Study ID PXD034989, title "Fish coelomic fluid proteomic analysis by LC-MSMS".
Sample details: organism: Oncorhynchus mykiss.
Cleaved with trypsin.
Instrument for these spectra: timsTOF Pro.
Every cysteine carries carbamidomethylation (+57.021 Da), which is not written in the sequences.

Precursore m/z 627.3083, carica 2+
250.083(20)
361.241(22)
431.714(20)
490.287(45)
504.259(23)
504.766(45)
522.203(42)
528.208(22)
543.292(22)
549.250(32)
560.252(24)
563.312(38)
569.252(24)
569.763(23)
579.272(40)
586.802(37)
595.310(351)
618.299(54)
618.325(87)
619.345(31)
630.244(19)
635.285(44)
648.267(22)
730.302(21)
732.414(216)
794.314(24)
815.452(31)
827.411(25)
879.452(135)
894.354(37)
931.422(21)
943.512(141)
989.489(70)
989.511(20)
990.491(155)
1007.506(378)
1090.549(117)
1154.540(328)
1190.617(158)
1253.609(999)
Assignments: 361.241 = y3 | 490.287 = y4 | 732.414 = y6 | 879.452 = y7 | 1007.506 = y8 | 504.259 = y8++ | 1154.540 = y9 | 522.203 = b4 | 635.285 = b5 | 815.452 = y7-CH4SO | 431.714 = y7-NH3++ | 943.512 = y8-CH4SO | 989.489 = y8-H2O | 990.491 = y8-NH3 | 1090.549 = y9-CH4SO | 569.252 = y9-NH3++ | 595.310 = precursor-CH4SO++ | 618.299 = precursor-H2O++ | 1253.609 = precursor
Peptide: VM[Oxidation]QM[Oxidation]LEETIK (prob. 99%)
Elemental formula: C52H92N12O19S2; Precursor error: -1.8 ppm; Stretches of unproven order: T8-K10